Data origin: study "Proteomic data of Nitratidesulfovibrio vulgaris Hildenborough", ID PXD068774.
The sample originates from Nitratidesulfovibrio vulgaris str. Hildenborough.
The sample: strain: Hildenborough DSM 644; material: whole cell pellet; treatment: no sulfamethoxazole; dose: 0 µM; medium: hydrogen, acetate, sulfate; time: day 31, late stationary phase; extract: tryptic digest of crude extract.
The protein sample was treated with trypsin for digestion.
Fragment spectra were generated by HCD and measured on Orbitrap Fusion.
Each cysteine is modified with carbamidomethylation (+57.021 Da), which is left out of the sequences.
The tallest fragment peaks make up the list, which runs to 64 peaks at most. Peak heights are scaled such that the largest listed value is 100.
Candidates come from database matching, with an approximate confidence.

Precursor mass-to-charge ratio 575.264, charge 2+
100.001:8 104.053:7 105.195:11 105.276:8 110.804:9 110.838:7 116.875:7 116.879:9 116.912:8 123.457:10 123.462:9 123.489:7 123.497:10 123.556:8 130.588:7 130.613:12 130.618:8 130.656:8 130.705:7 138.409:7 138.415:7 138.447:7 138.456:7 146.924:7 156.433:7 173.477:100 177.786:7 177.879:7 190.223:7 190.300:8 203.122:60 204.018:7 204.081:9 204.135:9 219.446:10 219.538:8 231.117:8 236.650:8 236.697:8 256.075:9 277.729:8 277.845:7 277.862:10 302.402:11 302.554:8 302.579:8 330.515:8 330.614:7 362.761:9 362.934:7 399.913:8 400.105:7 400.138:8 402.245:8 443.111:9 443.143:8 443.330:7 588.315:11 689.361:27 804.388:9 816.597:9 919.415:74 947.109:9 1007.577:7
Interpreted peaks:
| m/z | ion |
|---|---|
| 919.42 | y8 |
| 203.12 | a2 |
| 689.36 | y6 |
| 588.32 | y5 |
| 804.39 | y7 |
| 231.12 | b2 |
| 402.25 | y3 |
| 104.05 | immonium M |
Possible sequences:
1) MVDDTADQVR, probability 99%
Bonds covered: 5 of 9 | Protein match: Methyl-accepting chemotaxis protein (DVU_2738, Q727W6) | Location: 726-735 | Protein's organism: Nitratidesulfovibrio vulgaris